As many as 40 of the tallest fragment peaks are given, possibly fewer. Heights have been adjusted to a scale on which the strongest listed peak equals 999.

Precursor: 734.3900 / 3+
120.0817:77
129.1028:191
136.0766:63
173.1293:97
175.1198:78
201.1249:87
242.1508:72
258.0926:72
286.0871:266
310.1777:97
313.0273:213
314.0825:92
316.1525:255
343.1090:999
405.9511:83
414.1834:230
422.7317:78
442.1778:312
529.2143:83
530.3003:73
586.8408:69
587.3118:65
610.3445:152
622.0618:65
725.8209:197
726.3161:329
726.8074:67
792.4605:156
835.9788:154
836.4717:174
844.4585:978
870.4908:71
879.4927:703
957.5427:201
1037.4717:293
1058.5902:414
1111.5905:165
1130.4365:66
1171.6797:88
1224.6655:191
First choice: [+42.0106]-NMGVSSGLELITLPHGHQLR
Probability correct: 0.90
Modifications: acetylation on the N-terminus
Calculated mass: 2200.1423 Da
Explained intensity: 38%
Cleavages seen: 9 of 19
From protein: Breast cancer anti-estrogen resistance protein 3 (BCAR3, O75815)
Neutral mass: 2200.148 Da
Peak identities: 175.1198 y1 | 422.7317 y7²⁺ | 610.3445 y5 | 792.4605 y14²⁺ | 835.9788 y15²⁺ | 844.4585 y7 | 870.4908 y16-H2O²⁺ | 879.4927 y16²⁺ | 957.5427 y8 | 1058.5902 y9 | 1171.6797 y10

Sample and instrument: The sample analysed here came from Homo sapiens. Proteolysis was carried out with trypsin. The method of fragmentation was HCD.